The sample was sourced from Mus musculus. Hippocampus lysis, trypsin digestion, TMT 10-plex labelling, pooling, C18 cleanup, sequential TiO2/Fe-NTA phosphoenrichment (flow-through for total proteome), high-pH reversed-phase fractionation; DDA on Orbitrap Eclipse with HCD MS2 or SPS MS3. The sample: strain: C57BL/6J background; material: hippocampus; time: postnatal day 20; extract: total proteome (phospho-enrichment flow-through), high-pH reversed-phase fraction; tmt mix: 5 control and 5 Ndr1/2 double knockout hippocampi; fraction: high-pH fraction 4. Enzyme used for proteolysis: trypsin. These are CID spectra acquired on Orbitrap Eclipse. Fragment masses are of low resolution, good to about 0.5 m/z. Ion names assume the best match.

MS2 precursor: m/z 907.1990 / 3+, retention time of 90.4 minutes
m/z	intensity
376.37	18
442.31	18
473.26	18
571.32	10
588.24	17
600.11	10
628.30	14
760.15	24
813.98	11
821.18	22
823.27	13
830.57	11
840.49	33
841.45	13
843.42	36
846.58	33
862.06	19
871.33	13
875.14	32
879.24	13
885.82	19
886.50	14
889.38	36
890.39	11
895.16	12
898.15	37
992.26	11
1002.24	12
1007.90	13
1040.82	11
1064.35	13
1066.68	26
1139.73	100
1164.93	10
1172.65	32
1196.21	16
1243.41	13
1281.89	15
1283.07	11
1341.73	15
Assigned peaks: {"y1 +K[+229.1629]": 376.37, "y3 +PD": 588.24, "y5 +LE": 830.57, "y7 +PI": 1040.82, "y17++": 1139.73, "y17+++": 760.15, "y18++ +I": 1196.21, "b2 +[+229.1629]-VI": 442.31, "b12++": 840.49, "b13++ +P": 889.38, "b15++ +IL": 1002.24, "b16++ +E": 1066.68, "b18++ +PD": 1172.65, "y2-H2O": 473.26, "y3-NH3": 571.32}
Potential peptides: {"[+229.1629]-VIPPAGQTEEAK[+229.1629]PILEPDK[+229.1629]": 0.90}
Formula: C115[13C]12H210N25[15N]3O36
Monoisotopic mass: 2718.5776 Da
Precursor mass error: -0.9 ppm
Cleavages seen: 8 of 18
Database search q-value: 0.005
Protein match: Hypoxia up-regulated protein 1 (Hyou1, Q9JKR6)
Taxon: Mus musculus
Stretches of unproven order: P3-K12, P17-D18